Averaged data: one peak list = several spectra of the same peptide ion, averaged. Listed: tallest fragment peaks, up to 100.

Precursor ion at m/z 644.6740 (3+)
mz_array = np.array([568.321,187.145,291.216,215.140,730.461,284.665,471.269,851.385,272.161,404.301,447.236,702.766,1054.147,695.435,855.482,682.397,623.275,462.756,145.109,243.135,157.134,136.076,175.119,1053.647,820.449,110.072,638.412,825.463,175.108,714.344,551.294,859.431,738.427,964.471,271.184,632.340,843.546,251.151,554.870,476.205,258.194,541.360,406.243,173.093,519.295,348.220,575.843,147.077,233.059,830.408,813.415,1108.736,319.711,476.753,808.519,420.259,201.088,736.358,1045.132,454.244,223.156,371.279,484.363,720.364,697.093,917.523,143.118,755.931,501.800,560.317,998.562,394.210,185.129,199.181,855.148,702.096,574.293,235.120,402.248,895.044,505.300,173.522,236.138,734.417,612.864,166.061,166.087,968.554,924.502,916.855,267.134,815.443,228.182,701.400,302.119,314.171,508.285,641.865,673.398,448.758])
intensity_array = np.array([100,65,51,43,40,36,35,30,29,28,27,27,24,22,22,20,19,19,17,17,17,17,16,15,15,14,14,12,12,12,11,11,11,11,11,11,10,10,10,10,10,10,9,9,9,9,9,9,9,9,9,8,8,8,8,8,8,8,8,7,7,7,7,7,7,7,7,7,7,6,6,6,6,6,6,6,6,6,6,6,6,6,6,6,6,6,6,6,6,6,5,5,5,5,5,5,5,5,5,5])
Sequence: (+144.10)-C(+57.02)GNFIDLC(+57.02)LGPHIK(+144.10) [99%]
Chemical formula: C80[13C]6H138N22[15N]2O22S2
Calculated monoisotopic mass: 1931.0001 Da
Matched intensity: 21%
Order taken from the database: C1-N3
Peak assignments: y1 291.216; y2 404.301; y3 541.360; y3^2+ 271.184; y4 638.412; y4^2+ 319.711; y5 695.435; y5^2+ 348.220; y6 808.519; y7 968.554; b3 476.205; b4 623.275; b5 736.358; b6 851.385; b7 964.471; imm(H) 110.072; whole tag 145.109

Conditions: The sample analysed here came from Plasmodium falciparum. Fragmented using HCD.